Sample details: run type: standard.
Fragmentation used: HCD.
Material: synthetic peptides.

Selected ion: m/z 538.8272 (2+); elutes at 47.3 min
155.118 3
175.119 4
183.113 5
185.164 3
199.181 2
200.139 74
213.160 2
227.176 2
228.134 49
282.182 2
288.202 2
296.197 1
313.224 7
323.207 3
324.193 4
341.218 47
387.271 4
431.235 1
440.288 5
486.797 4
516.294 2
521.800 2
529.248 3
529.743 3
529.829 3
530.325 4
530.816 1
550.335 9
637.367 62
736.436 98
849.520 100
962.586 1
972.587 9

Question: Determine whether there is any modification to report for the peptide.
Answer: None.

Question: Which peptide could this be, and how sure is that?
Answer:
* NLLVSYVLR 0.99

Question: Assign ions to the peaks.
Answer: 175.119: y1; 288.202: y2; 387.271: y3; 550.335: y4; 637.367: y5; 736.436: y6; 849.520: y7; 228.134: b2; 341.218: b3; 440.288: b4; 323.207: b3-18; 324.193: b3-17; 200.139: a2; 313.224: a3; 185.164: LV-28 internal; 199.181: LL-28 internal; 213.160: LV internal; 227.176: LL internal

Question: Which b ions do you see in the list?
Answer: b2, b3 and b4.

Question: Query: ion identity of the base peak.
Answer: Peak m/z 849.520 -> y7: the last 7 residues (LVSYVLR), charge 1+.

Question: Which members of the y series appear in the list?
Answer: y1, y2, y3, y4, y5, y6 and y7.